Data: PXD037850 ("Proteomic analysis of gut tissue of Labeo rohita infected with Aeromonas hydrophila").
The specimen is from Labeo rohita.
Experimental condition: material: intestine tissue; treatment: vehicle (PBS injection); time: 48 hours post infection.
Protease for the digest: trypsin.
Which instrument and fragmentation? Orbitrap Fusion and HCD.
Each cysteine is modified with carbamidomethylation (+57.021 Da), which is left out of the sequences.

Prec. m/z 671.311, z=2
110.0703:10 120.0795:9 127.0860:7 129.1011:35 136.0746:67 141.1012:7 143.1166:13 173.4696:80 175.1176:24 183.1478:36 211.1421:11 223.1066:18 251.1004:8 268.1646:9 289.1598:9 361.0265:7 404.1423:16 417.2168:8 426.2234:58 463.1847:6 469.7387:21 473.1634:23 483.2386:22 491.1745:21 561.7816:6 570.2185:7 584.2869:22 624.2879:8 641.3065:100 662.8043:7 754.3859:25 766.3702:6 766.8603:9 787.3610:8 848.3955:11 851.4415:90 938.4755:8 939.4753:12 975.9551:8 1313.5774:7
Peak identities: y1 +R at 175.1176, y2 +N at 289.1598, y4 +GH at 483.2386, y5 +T at 584.2869, y6 +G at 641.3065, y7 +I at 754.3859, y8 +P at 851.4415, y9 +S at 938.4755, y9(2+) at 469.7387, b3 +(-17.03)-QEY at 404.1423, b4 +S at 491.1745, y8-18(2+) at 417.2168, b4-18 at 473.1634, b5-18 at 570.2185, internal PI-28 at 183.1478, internal PI at 211.1421, internal YS-28 at 223.1066, internal YS at 251.1004, internal PIG at 268.1646, immonium H at 110.0703, immonium Y at 136.0746
Top candidate: (-17.03)-QEYSPIGTGHNR (secure, 99%)
Chemical formula: C57H84N18O20; Calculated mass: 1340.6109 Da; Intensity explained: 65%; Cleavages seen: 8 of 11; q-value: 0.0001; Protein's organism: Labeo rohita